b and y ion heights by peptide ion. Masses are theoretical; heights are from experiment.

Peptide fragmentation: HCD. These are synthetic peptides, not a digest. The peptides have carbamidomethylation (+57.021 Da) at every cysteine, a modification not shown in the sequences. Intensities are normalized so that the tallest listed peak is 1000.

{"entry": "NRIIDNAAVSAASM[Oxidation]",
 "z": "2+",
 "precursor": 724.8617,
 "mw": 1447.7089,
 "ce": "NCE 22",
 "mz_values": [166.053,253.085,271.151,324.122,384.235,395.159,399.217,434.735,482.192,484.270,497.319,527.786,563.304,581.260,598.823,612.346,642.339,652.297,723.334,726.389,797.426,868.464,952.404,967.532,1054.564,1125.601,1196.638,1283.670],
 "intensity_values": [360,1000,30,460,20,200,10,50,690,110,100,80,60,130,200,60,120,70,20,30,100,210,30,720,170,290,510,140],
 "ion": ["y(1)","y(2)","b(2)","y(3)","b(3)","y(4)","b(7)²⁺","b(8)²⁺","y(5)","b(9)²⁺","b(4)","b(10)²⁺","b(11)²⁺","y(6)","b(12)²⁺","b(5)","b(13)²⁺","y(7)","y(8)","b(6)","b(7)","b(8)","y(10)","b(9)","b(10)","b(11)","b(12)","b(13)"]}

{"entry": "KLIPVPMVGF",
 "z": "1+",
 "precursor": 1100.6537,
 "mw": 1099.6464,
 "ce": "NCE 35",
 "mz_values": [166.086,223.108,242.186,322.176,355.270,452.323,453.217,550.269,551.392,648.444,649.338,746.391,779.485,859.475,878.553],
 "intensity_values": [50,40,30,160,290,60,30,1000,500,10,40,230,60,40,80],
 "ion": ["y(1)","y(2)","b(2)","y(3)","b(3)","b(4)","y(4)","y(5)","b(5)","b(6)","y(6)","y(7)","b(7)","y(8)","b(8)"]}

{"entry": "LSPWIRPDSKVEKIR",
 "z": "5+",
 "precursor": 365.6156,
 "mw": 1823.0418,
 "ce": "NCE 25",
 "mz_values": [175.119,201.123,208.653,273.174,287.184,288.203,322.708,386.756,409.910,416.298,430.272,447.605,509.632,536.311,541.982,545.341,644.409,670.904],
 "intensity_values": [78,178,22,22,556,100,133,33,67,111,289,467,1000,56,156,122,67,22],
 "ion": ["y(1)","b(2)","y(3)²⁺","y(4)²⁺","y(7)³⁺","y(2)","y(5)²⁺","y(6)²⁺","y(10)³⁺","y(3)","y(7)²⁺","y(11)³⁺","y(12)³⁺","y(9)²⁺","y(13)³⁺","y(4)","y(5)","y(11)²⁺"]}

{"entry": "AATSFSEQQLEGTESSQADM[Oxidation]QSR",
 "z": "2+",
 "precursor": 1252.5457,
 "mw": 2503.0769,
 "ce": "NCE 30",
 "mz_values": [143.081,175.119,244.129,262.151,331.161,390.210,478.230,537.245,565.262,652.272,694.304,723.309,822.363,851.368,938.400,950.421,1025.432,1063.505,1154.474,1192.548,1249.570,1255.522,1312.543,1441.586,1554.670,1682.729,1810.787],
 "intensity_values": [30,170,90,260,40,190,110,470,90,390,170,520,180,240,360,280,610,200,400,120,310,220,1000,570,280,120,30],
 "ion": ["b(2)","y(1)","b(3)","y(2)","b(4)","y(3)","b(5)","y(4)","b(6)","y(5)","b(7)","y(6)","b(8)","y(7)","y(8)","b(9)","y(9)","b(10)","y(10)","b(11)","b(12)","y(11)","y(12)","y(13)","y(14)","y(15)","y(16)"]}

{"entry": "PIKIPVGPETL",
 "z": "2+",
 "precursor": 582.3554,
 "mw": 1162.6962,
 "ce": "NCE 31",
 "mz_values": [132.102,211.144,233.150,339.239,452.323,466.284,712.388,953.567],
 "intensity_values": [500,540,700,390,540,430,1000,880],
 "ion": ["y(1)","b(2)","y(2)","b(3)","b(4)","b(9)²⁺","y(7)","y(9)"]}

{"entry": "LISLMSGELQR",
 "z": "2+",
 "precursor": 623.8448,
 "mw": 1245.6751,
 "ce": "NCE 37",
 "mz_values": [175.119,227.175,303.178,314.207,416.262,602.326,689.358,820.398,933.482,1020.514],
 "intensity_values": [240,310,30,170,110,170,560,500,200,1000],
 "ion": ["y(1)","b(2)","y(2)","b(3)","y(3)","y(5)","y(6)","y(7)","y(8)","y(9)"]}

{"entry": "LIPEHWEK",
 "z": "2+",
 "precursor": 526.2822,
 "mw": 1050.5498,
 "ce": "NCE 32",
 "mz_values": [147.113,227.175,276.155,300.150,413.198,462.235,469.740,599.294,728.336,825.389],
 "intensity_values": [50,120,10,10,1000,100,20,190,80,860],
 "ion": ["y(1)","b(2)","y(2)","y(4)²⁺","y(6)²⁺","y(3)","y(7)²⁺","y(4)","y(5)","y(6)"]}

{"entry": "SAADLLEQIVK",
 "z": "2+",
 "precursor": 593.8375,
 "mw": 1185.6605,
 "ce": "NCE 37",
 "mz_values": [147.113,159.076,230.114,246.181,345.140,359.265,458.225,487.324,571.309,616.366,729.451,842.535,957.562,1028.599],
 "intensity_values": [190,1000,180,180,250,140,70,160,20,390,450,200,220,210],
 "ion": ["y(1)","b(2)","b(3)","y(2)","b(4)","y(3)","b(5)","y(4)","b(6)","y(5)","y(6)","y(7)","y(8)","y(9)"]}

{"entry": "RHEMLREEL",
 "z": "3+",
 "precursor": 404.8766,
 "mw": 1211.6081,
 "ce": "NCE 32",
 "mz_values": [132.102,147.587,212.109,277.629,294.167,412.221,423.210,476.743,541.264,546.288,554.250,659.372,667.334,790.413,919.455],
 "intensity_values": [390,480,470,70,1000,310,660,200,340,510,160,680,80,400,140],
 "ion": ["y(1)","b(2)²⁺","b(3)²⁺","b(4)²⁺","b(2)","b(6)²⁺","b(3)","b(7)²⁺","b(8)²⁺","y(4)","b(4)","y(5)","b(5)","y(6)","y(7)"]}

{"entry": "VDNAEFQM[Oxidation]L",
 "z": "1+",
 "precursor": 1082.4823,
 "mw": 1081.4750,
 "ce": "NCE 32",
 "mz_values": [215.103,279.137,329.146,400.183,407.196,529.225,554.264,676.294,804.352],
 "intensity_values": [110,1000,380,310,400,350,190,200,170],
 "ion": ["b(2)","y(2)","b(3)","b(4)","y(3)","b(5)","y(4)","b(6)","b(7)"]}

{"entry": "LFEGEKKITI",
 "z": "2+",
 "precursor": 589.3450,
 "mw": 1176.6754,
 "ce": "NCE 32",
 "mz_values": [132.102,261.160,390.202,394.747,416.732,447.224,459.269,473.274,474.329,523.798,532.803,576.266,602.424,704.361,731.466,788.488,832.456,917.530,945.540,1046.588,1064.599],
 "intensity_values": [130,670,80,120,20,20,340,40,180,190,1000,40,160,40,50,380,380,560,290,60,180],
 "ion": ["y(1)","b(2)","b(3)","y(7)²⁺","b(7)²⁺","b(4)","y(8)²⁺","b(8)²⁺","y(4)","b(9)²⁺","y(9)²⁺","b(5)","y(5)","b(6)","y(6)","y(7)","b(7)","y(8)","b(8)","b(9)","y(9)"]}

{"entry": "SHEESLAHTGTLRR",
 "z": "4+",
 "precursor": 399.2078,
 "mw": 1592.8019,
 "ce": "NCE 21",
 "mz_values": [175.119,225.098,280.831,301.690,304.510,342.153,342.205,352.214,354.141,371.216,414.230,420.744,446.201,456.262,457.244,473.904,483.183,496.725,502.931,512.804,556.320,570.215,620.841,683.299,754.337],
 "intensity_values": [55,589,411,82,219,27,55,521,82,164,55,1000,96,973,370,96,110,27,55,110,260,315,41,205,151],
 "ion": ["y(1)","b(2)","y(7)³⁺","y(5)²⁺","y(8)³⁺","b(6)²⁺","y(9)³⁺","y(6)²⁺","b(3)","y(10)³⁺","y(11)³⁺","y(7)²⁺","b(8)²⁺","y(8)²⁺","y(12)³⁺","b(13)³⁺","b(4)","b(9)²⁺","y(13)³⁺","y(9)²⁺","y(10)²⁺","b(5)","y(11)²⁺","b(6)","b(7)"]}

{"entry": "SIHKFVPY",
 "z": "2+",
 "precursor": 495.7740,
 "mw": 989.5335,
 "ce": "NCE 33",
 "mz_values": [182.081,201.123,279.134,338.182,378.202,395.716,405.237,466.277,613.346,653.366,712.414,790.425],
 "intensity_values": [20,40,1000,150,20,120,30,110,280,40,190,50],
 "ion": ["y(1)","b(2)","y(2)","b(3)","y(3)","y(6)²⁺","b(7)²⁺","b(4)","b(5)","y(5)","b(6)","y(6)"]}

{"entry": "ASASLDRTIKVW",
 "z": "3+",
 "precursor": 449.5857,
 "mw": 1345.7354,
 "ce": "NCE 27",
 "mz_values": [159.076,205.097,304.166,401.750,432.261,459.264,515.806,559.322,571.830,594.840,638.356,802.493,917.520,1117.636],
 "intensity_values": [270,180,170,20,40,40,120,530,20,1000,700,10,20,10],
 "ion": ["b(2)","y(1)","y(2)","y(6)²⁺","y(3)","y(7)²⁺","y(8)²⁺","y(9)²⁺","b(11)²⁺","y(10)²⁺","y(11)²⁺","y(6)","y(7)","y(9)"]}